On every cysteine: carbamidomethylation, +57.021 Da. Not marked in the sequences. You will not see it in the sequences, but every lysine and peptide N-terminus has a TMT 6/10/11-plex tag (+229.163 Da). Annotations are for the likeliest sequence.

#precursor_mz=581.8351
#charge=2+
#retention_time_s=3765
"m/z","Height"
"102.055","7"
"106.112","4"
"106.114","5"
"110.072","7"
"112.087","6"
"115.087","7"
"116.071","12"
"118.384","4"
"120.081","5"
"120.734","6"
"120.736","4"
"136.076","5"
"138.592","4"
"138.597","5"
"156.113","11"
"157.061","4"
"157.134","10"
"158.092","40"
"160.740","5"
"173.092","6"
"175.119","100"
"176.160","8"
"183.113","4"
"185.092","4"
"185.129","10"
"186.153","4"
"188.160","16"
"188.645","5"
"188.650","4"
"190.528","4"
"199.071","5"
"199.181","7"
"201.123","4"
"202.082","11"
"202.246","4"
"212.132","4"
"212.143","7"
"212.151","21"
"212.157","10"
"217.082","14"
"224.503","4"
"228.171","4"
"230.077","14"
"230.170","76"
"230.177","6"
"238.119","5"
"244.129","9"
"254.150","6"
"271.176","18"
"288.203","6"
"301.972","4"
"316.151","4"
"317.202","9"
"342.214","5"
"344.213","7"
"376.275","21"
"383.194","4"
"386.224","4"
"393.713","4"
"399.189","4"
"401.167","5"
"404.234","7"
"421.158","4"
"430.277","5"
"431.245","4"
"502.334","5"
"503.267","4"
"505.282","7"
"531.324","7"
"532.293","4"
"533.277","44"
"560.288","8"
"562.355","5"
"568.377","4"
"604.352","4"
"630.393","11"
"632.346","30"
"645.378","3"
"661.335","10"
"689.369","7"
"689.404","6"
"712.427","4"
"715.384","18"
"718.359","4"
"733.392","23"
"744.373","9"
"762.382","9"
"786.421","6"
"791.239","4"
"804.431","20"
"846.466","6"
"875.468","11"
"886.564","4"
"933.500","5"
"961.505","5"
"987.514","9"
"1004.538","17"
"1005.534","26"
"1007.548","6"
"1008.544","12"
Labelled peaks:
| m/z | ion |
|---|---|
| 175.119 | y1 |
| 230.170 | cleaved tag |
| 158.092 | y1-NH3 |
| 271.176 | y2-NH3 |
| 875.468 | b6 |
| 661.335 | b4 |
| 762.382 | b5 |
| 744.373 | b5-H2O |
| 560.288 | b3 |
| 344.213 | b1 |
| 102.055 | E immonium |
| 288.203 | y2 |
| 112.087 | R-NH3 immonium |
| 502.334 | y4 |
| 532.293 | a3 |
| 431.245 | b2 |
Putative peptide: NSETTLLR
Probability correct: 0.99
Lower-ranked matches: -
PTMs: only the fixed ones; Theoretical neutral mass: 1161.6556 Da; Mass error: +0.0 ppm; Share of listed intensity explained: 32%; Protein match: Protein lethal(2)denticleless (l(2)dtl, Q24371); Organism: Drosophila melanogaster; Precursor neutral mass: 1161.656 Da; Order not shown by the fragments: none

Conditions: The sample is from Drosophila melanogaster. The sample: material: whole embryos; time: 3-5 h after egg laying (post-MZT); extract: iPOND streptavidin pull-down of EdU-labelled nascent chromatin; multiplexed conditions: EdU pulse and thymidine chase replicates. Digestion was done with trypsin. Fragment ions were generated by HCD.